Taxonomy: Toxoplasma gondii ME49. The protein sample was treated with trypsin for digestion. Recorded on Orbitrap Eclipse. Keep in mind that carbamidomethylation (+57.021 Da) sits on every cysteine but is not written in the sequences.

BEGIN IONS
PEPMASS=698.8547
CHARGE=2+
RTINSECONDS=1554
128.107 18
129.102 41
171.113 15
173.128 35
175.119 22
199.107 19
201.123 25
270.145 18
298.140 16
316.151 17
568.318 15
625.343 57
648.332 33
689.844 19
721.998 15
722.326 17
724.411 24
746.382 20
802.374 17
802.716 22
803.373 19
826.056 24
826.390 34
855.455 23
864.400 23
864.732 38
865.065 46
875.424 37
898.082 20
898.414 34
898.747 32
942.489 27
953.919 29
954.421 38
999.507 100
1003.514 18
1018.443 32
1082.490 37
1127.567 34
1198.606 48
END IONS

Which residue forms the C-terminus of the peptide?
Arginine (R)

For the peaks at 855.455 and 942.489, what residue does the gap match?
The gap comes to 87.034. The residue that fits is serine (S), residue mass 87.032.

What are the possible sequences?
1. TPAQGSMVGGPAPAR (confident)

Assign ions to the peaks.
y(1): 175.119
y(6): 568.318
y(7): 625.343
y(8): 724.411
y(9): 855.455
y(10): 942.489
y(11): 999.507
y(12): 1127.567
y(13): 1198.606
y(14)(2+): 648.332
b(2): 199.107
b(3): 270.145
a(2): 171.113
p-H2O(2+): 689.844

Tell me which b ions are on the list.
b2 and b3.